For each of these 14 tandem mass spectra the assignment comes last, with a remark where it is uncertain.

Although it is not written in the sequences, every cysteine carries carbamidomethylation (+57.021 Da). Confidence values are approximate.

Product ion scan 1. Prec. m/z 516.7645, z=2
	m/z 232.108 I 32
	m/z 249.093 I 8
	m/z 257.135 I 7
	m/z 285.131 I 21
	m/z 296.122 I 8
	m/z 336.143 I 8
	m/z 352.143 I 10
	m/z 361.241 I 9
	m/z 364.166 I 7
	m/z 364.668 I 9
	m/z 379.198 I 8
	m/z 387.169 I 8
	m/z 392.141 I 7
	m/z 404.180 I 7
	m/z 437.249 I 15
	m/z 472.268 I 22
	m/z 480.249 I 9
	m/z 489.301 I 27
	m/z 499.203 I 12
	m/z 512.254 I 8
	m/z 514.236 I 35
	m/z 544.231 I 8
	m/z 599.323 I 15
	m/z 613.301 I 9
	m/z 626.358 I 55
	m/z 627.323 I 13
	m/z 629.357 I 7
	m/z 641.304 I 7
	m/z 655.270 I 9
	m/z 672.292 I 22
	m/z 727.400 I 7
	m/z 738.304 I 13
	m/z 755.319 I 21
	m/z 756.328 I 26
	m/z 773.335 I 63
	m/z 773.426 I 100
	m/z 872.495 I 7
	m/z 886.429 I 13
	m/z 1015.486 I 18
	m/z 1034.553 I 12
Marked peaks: y3 +TLK at 361.241, y4 +Q at 489.301, y5 +H at 626.358, y6 +F at 773.426, y7 +V at 872.495, b4 at 544.231, b5 +Q at 672.292, b6 +T at 773.335, b6++ at 387.169, b6-H2O at 755.319, a2 at 232.108, internal FH at 285.131, internal FHQT at 514.236
ID: CVFHQTLK
Probability correct: 0.99

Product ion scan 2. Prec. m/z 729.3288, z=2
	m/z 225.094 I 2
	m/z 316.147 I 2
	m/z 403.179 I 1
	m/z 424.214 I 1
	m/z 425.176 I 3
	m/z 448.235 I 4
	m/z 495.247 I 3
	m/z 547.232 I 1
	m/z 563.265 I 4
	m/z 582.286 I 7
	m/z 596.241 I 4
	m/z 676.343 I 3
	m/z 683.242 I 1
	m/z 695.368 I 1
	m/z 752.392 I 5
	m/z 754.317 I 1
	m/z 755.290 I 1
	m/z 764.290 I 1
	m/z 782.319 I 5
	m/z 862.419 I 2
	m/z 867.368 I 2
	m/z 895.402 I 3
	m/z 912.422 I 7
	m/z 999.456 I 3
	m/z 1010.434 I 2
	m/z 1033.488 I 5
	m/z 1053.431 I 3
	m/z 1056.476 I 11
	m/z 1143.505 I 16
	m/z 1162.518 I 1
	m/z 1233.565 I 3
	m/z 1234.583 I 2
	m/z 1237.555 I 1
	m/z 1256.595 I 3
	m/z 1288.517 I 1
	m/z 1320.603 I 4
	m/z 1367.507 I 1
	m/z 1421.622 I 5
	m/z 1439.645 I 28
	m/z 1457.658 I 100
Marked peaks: y4 at 448.235, y5 +D at 563.265, y6 +I at 676.343, y7 +W at 862.419, y9 +GN at 1033.488, y10 +E at 1162.518, y11 +A at 1233.565, y12 +S at 1320.603, b2 +HS at 225.094, b4 +AE at 425.176, b6 +GN at 596.241, b7 +W at 782.319, b8 +I at 895.402, b9 +D at 1010.434, a7 at 754.317, precursor at 1457.658
ID: HSAEGNWIDEATK
Probability correct: 0.90

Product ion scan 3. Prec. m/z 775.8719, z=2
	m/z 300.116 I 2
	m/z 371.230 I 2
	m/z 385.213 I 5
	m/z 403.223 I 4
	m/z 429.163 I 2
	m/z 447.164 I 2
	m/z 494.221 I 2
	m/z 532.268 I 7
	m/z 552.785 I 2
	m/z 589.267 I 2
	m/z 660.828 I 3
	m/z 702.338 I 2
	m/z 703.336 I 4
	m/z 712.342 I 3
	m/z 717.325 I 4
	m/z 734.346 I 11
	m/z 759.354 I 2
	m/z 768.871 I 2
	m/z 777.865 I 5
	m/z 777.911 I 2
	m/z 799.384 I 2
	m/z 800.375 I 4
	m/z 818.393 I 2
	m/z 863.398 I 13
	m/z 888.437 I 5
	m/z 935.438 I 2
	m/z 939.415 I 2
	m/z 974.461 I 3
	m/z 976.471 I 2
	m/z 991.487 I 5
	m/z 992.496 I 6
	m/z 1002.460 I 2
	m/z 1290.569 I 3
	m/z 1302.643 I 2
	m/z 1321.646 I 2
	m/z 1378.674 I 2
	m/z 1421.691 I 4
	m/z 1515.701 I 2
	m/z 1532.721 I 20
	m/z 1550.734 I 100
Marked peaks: y3 +QQK at 403.223, y4 +E at 532.268, y6 +AM at 734.346, y7 +E at 863.398, y8 +K at 991.487, y9++ +L at 552.785, y11++ +SE at 660.828, y12 +T at 1421.691, b4 at 447.164, b8 at 888.437, y6-NH3 at 717.325, y8-NH3 at 974.461, y11-H2O at 1302.643, y12-H2O++ at 702.338, b3-H2O at 300.116, b4-H2O at 429.163, b7-H2O at 799.384, b7-NH3 at 800.375, b9-NH3 at 1002.460, precursor at 1550.734, internal ELK at 371.230
ID: ETSELKEAMEQQK
Probability correct: 0.99

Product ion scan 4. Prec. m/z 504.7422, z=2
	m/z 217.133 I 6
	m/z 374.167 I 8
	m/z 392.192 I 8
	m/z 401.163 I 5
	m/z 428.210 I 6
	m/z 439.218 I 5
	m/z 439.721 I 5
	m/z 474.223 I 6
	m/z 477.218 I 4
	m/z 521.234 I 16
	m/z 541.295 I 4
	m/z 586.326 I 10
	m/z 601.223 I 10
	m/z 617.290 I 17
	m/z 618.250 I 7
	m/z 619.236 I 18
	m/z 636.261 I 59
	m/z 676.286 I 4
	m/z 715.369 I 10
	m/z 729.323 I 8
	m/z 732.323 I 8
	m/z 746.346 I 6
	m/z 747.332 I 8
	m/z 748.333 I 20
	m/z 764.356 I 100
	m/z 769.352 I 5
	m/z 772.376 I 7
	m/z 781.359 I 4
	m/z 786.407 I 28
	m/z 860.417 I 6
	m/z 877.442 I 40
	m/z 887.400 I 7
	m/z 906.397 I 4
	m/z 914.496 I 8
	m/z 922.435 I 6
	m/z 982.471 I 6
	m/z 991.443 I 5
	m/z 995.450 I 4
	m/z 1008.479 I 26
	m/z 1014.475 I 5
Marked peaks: y3 +MNK at 392.192, y4 +E at 521.234, y5 +D at 636.261, y6 +K at 764.356, y7 +L at 877.442, y7++ at 439.218, b5 at 617.290, b6 +M at 748.333, y5-H2O at 618.250, y5-NH3 at 619.236, y6-H2O at 746.346, y6-NH3 at 747.332, y6-NH3++ at 374.167, y7-NH3 at 860.417, a2 at 217.133, precursor at 1008.479, y7++ isotope at 439.721
ID: MLKDEMNK
Probability correct: 0.99

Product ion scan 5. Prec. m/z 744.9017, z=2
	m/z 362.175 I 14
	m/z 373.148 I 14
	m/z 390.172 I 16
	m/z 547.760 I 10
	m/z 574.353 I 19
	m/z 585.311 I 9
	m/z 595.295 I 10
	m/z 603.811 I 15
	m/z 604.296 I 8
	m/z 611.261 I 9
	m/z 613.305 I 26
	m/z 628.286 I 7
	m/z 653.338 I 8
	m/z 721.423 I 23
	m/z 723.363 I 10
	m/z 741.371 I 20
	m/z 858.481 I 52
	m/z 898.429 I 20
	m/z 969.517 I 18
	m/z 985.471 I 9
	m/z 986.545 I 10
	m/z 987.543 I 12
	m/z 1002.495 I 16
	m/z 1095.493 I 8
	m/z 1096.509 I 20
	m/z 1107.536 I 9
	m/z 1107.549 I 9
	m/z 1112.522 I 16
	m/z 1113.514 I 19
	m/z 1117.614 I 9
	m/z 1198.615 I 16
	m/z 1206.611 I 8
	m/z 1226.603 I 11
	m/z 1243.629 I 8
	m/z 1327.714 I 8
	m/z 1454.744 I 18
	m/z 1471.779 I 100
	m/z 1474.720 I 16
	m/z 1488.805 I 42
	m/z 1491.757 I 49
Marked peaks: y5 at 574.353, y6 +F at 721.423, y7 +H at 858.481, y8 +Q at 986.545, b3 +QNF at 390.172, b8 at 1002.495, b10 +QI at 1243.629, y8-NH3 at 969.517, b3-NH3 at 373.148, b5-H2O at 613.305, b7-NH3 at 898.429, b8-NH3 at 985.471, b9-H2O at 1112.522, b9-NH3 at 1113.514, b10-NH3 at 1226.603, a3 at 362.175, y8 isotope at 987.543
ID: QNFIQHFSQIVK
Probability correct: 0.99

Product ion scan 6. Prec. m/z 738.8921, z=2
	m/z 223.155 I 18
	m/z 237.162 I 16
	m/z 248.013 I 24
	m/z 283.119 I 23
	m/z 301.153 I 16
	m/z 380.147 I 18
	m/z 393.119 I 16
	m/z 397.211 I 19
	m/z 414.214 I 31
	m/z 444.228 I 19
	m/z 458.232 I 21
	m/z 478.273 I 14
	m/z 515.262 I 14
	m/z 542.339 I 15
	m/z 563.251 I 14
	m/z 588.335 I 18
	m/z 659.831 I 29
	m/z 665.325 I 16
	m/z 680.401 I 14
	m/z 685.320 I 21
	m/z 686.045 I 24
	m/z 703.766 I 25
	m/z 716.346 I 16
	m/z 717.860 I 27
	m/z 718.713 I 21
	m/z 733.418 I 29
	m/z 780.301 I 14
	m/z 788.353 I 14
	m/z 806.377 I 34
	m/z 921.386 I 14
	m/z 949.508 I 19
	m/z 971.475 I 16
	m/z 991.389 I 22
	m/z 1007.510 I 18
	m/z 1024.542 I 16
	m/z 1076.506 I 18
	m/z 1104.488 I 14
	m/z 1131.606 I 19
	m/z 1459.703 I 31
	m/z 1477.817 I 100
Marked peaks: b3 +HIY at 414.214, b9 at 1104.488, a2 at 223.155, a9 at 1076.506
ID: HIYEDFDALLLK
Probability correct: 0.60
Other possibilities: something unlisted (confidence 0.40)

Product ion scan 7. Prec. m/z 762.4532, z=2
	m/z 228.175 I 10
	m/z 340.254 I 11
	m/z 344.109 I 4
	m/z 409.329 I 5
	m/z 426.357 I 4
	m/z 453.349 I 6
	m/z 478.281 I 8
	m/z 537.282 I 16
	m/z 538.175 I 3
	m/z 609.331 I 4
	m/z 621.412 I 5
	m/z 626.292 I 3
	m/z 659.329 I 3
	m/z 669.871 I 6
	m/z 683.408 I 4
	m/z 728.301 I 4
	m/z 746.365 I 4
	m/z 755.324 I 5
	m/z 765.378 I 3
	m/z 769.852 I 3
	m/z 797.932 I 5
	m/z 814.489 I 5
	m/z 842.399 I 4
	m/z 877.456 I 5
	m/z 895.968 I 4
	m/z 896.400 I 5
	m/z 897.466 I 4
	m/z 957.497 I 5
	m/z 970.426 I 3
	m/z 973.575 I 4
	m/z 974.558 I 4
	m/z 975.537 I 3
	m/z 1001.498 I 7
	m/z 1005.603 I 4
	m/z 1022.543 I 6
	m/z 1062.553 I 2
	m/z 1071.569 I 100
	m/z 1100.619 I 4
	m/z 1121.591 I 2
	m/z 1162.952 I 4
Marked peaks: y8 at 877.456, y10 +PP at 1071.569, b3 +LLL at 340.254, b4 +L at 453.349, y6-H2O at 659.329, y7-H2O at 746.365, y9-NH3 at 957.497
ID: LLLLPPLSACSALR
Probability correct: 0.60
Other possibilities: something unlisted (confidence 0.40)

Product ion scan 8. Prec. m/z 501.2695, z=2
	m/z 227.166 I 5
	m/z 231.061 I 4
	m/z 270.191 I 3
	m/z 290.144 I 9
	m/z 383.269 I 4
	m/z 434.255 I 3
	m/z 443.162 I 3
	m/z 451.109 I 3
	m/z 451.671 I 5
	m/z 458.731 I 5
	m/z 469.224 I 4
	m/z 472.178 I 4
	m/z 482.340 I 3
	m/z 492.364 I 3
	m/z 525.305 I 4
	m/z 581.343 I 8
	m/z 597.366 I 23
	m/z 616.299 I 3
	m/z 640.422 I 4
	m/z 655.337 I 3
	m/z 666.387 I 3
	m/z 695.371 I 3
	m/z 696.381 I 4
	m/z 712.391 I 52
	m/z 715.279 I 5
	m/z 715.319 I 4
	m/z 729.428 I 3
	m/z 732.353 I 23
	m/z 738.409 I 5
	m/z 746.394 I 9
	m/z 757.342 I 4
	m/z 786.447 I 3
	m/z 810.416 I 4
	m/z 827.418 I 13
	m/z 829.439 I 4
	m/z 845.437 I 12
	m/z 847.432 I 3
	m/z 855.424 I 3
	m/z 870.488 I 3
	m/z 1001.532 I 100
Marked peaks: y2 +DR at 290.144, y6 at 732.353, y7 +L at 845.437, b2 +RL at 270.191, b3 +L at 383.269, b4 +V at 482.340, b5 +D at 597.366, b6 +D at 712.391, b7 +D at 827.418, y6-NH3 at 715.319, b6-NH3 at 695.371, precursor at 1001.532, internal DD at 231.061
ID: RLLVDDDR
Probability correct: 0.99

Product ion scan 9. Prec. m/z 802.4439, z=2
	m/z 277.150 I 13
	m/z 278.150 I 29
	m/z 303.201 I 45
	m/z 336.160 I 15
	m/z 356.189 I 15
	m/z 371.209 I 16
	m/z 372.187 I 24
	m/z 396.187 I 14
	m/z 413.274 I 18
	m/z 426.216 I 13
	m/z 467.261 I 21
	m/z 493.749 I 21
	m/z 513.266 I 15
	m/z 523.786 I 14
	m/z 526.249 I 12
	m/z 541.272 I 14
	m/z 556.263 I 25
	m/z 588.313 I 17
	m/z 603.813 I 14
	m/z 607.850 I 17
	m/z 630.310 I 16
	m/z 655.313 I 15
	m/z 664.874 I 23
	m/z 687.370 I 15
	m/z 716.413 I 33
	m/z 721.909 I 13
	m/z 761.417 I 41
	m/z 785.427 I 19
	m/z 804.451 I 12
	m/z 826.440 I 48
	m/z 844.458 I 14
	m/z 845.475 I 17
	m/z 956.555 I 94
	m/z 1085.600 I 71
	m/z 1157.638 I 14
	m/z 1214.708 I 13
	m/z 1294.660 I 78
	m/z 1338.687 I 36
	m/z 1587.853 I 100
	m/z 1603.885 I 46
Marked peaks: y3 +GVK at 303.201, y9 at 956.555, y10 +E at 1085.600, b2 +YI at 277.150, b6 at 761.417, y8-NH3 at 826.440, b8-NH3++ at 493.749, precursor at 1603.885, internal IQN at 356.189, internal NKE at 372.187
ID: YINKEIQNAVQGVK
Probability correct: 0.90

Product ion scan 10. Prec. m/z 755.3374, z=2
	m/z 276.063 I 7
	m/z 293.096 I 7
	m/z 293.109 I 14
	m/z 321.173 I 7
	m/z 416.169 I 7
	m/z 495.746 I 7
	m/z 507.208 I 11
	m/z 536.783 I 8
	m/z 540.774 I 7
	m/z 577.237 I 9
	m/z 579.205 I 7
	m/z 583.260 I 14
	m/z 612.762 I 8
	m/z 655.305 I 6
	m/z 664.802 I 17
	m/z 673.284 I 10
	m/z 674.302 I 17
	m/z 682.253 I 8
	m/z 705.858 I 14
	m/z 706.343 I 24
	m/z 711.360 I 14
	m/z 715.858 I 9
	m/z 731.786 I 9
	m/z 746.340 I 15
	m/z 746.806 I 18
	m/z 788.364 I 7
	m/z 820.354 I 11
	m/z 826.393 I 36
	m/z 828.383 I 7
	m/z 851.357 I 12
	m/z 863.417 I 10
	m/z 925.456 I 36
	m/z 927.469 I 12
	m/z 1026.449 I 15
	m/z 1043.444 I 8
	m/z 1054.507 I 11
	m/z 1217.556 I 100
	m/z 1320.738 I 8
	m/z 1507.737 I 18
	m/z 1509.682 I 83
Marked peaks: y3 +SSK at 321.173, y5 +DF at 583.260, y6 +K at 711.360, y7 +D at 826.393, y8 +V at 925.456, y9 +E at 1054.507, y10 +Y at 1217.556, b2 +YE at 293.109, y11-H2O++ at 664.802, b11-H2O++ at 673.284, precursor-H2O++ at 746.340, precursor-NH3++ at 746.806
ID: YEYEVDKDFSSK
Probability correct: 0.99

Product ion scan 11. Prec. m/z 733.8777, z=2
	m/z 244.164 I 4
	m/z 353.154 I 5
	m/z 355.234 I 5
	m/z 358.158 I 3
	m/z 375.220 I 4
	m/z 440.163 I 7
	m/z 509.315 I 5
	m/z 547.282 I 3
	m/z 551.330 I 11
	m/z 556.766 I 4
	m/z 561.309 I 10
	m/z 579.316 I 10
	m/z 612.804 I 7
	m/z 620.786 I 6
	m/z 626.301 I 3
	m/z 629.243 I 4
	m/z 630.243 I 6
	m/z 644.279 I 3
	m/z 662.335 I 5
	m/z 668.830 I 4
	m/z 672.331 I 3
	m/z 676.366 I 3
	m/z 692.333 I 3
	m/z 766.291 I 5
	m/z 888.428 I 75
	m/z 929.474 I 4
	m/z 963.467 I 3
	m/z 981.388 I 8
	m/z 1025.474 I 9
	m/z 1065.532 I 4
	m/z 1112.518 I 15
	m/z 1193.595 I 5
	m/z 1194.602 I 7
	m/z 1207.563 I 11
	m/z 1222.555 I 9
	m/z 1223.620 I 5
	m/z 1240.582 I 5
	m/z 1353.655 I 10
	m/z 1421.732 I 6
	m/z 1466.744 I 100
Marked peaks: y3 +DLK at 375.220, y6 +SAE at 662.335, y8 +PE at 888.428, y9 +H at 1025.474, y10 +S at 1112.518, y10++ at 556.766, y11 +Q at 1240.582, y11++ at 620.786, y12 +I at 1353.655, b3 +LIQ at 355.234, b5 +SH at 579.316, b6 +P at 676.366, b11 at 1207.563, y11-H2O at 1222.555, y12-NH3++ at 668.830, b5-H2O at 561.309, a5 at 551.330, precursor at 1466.744, internal QSH at 353.154, internal EDL at 358.158, internal PESAED at 629.243
ID: LIQSHPESAEDLK
Probability correct: 0.99

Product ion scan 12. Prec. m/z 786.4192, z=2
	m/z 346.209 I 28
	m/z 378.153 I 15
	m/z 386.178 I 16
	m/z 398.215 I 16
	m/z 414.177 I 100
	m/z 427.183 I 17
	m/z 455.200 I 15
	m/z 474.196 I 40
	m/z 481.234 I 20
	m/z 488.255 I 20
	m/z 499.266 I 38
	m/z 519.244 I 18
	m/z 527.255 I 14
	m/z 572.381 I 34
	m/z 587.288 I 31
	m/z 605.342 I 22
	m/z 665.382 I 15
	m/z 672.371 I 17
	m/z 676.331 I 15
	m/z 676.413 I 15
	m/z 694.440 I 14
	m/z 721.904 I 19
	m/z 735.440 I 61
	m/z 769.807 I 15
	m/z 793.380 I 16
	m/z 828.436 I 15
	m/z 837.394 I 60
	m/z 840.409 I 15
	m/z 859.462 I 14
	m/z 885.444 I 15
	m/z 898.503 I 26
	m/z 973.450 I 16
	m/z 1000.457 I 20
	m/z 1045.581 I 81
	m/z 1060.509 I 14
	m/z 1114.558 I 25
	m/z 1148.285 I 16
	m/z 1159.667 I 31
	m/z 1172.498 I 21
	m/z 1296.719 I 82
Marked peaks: y5 at 572.381, y6 +Y at 735.440, y7 +Y at 898.503, y8 +F at 1045.581, b5 at 527.255, b7 +FY at 837.394, b8 +Y at 1000.457, internal FYYL at 587.288
ID: KEPDGFYYLAQIK
Probability correct: 0.85
Other possibilities: something unlisted (confidence 0.15)

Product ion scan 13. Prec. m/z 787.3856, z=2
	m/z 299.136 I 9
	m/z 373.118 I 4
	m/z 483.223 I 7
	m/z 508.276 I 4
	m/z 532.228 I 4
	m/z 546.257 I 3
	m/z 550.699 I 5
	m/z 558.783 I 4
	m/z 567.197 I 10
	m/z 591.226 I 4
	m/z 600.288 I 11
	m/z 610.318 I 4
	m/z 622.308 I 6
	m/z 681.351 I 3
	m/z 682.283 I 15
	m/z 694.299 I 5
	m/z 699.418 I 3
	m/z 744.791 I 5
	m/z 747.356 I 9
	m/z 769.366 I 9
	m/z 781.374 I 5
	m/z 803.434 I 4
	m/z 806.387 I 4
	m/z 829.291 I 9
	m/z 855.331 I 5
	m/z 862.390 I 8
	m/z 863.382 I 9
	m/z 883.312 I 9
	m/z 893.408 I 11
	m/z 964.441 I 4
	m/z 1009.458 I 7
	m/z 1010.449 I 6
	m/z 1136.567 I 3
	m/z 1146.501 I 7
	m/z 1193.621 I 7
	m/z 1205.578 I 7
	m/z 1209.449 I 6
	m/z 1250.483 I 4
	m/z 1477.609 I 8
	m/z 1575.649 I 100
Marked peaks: y7 at 806.387, y8 +S at 893.408, y9 +A at 964.441, y12 +AGL at 1205.578, b7 at 610.318, b8 +A at 681.351, y11-H2O++ at 558.783
ID: GPVDAGLASGQSWNSK
Probability correct: 0.90

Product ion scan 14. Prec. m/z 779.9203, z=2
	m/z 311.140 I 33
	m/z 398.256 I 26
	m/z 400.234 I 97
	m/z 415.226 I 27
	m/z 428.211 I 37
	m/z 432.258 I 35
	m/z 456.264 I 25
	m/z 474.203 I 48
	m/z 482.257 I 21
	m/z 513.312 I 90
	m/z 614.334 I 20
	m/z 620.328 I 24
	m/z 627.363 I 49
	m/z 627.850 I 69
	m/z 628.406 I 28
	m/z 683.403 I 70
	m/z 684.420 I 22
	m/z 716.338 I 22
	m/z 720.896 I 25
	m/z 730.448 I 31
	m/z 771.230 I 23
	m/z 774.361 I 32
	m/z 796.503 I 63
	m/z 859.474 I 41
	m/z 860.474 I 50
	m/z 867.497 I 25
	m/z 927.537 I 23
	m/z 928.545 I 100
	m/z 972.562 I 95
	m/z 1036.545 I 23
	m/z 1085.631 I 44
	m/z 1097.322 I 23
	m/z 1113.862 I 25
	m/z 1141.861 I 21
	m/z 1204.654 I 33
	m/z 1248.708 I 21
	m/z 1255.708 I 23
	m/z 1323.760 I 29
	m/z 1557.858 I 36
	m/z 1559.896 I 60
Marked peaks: y3 +WVK at 432.258, y7 at 859.474, y8 +L at 972.562, y9 +L at 1085.631, y10 +Y at 1248.708, b2 +YF at 311.140, b3 +Y at 474.203, y3-NH3 at 415.226
ID: YFYLLENLAWVK
Probability correct: 0.50
Other possibilities: YFYLLENIAWVK (confidence 0.35)

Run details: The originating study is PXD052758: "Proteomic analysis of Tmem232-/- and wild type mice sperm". The biological material was derived from Mus musculus. Sperm lysed in 8 M urea with protease inhibitors, sonicated, BCA-quantified, trypsin-digested, TMT-labelled; UPLC coupled to timsTOF Pro; MaxQuant search against UniProt mouse. The proteins underwent trypsin digestion. Instrument | timsTOF Pro. Peaks come from MaxQuant's processed lists, in which most multiply charged fragments are given as 1+.